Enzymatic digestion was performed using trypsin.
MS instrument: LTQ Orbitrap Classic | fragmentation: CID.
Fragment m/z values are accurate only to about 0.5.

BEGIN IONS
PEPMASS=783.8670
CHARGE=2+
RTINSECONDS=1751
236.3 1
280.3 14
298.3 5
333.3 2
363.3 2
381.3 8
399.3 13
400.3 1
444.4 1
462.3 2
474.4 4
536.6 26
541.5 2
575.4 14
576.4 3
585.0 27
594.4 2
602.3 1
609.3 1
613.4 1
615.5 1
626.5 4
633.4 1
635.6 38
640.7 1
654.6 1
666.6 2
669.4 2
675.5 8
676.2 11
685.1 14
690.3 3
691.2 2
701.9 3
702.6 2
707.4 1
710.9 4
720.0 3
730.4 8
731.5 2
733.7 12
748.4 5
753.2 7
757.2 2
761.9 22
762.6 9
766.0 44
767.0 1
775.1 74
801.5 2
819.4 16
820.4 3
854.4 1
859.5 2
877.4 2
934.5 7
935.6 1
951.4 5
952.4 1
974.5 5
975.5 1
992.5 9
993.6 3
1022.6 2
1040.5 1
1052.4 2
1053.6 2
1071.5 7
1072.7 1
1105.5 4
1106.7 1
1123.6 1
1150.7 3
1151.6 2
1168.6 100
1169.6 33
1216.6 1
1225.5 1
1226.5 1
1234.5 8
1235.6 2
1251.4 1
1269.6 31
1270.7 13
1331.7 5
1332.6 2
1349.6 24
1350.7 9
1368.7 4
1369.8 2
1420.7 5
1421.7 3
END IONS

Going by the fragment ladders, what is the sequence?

With a charge of 2+, the precursor at m/z 783.8670 amounts to 1565.719 Da as a neutral molecule.

From the C-terminus, the y series, with water plus one proton (19.018) as its origin:
y? 462.3: +443.3 = residues not identified by this step
y? 575.4: +113.1 = L/I
y? 690.3: +114.9 = D
y? 819.4: +129.1 = E
y? 934.5: +115.1 = D
y? 1071.5: +137.0 = H
y? 1168.6: +97.1 = P
y? 1269.6: +101.0 = T
y? 1368.7: +99.1 = V
Subtracting the last y ion from MH+: 198.0 = perhaps P + T, or V + V (order unknown)

Take a proton (1.007) as the start and read the b series from the N-terminus:
b? 298.3: +297.3 = residues not identified by this step
b? 399.3: +101.0 = T
b? 748.4: +349.1 = perhaps W + Y (order unknown)
b? 877.4: +129.0 = E
b? 992.5: +115.1 = D
b? 1105.5: +113.0 = L/I
b? 1234.5: +129.0 = E
b? 1349.6: +115.1 = D
b? 1420.7: +71.1 = A
The last b ion falls 128.0 short of MH+ minus water, which corresponds to K/Q

Combined: <198.0>VTPHDEDLEDA(K/Q). These steps give only the mass of each gap. L = Leu or Ile.

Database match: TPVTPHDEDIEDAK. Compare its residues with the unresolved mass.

198.0 Da is TP, whose residues add up to 198.100.
The whole peptide comes to 1565.721 Da, against 1565.719 measured.

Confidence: 99%
Peak assignments:
mz,ion
280.3,b3-18
298.3,b3
381.3,b4-18
399.3,b4
400.3,b4 iso1
462.3,y4
536.6,y9(2+)
575.4,y5
576.4,y5 iso1
585.0,y10(2+)
635.6,y11(2+)
675.5,b12(2+)
685.1,y12(2+)
690.3,y6
710.9,b13(2+)
730.4,b7-18
731.5,b7-18 iso1
733.7,y13(2+)
748.4,b7
775.1,precursor-18(2+)
819.4,y7
820.4,y7 iso1
859.5,b8-18
877.4,b8
934.5,y8
935.6,y8 iso1
974.5,b9-18
975.5,b9-18 iso1
992.5,b9
993.6,b9 iso1
1071.5,y9
1105.5,b10
1106.7,b10 iso1
1150.7,y10-18
1151.6,y10-18 iso1
1168.6,y10
1169.6,y10 iso1
1234.5,b11
1235.6,b11 iso1
1269.6,y11
1270.7,y11 iso1
1331.7,b12-18
1332.6,b12-18 iso1
1349.6,b12
1368.7,y12
1369.8,y12 iso1
1420.7,b13
1421.7,b13 iso1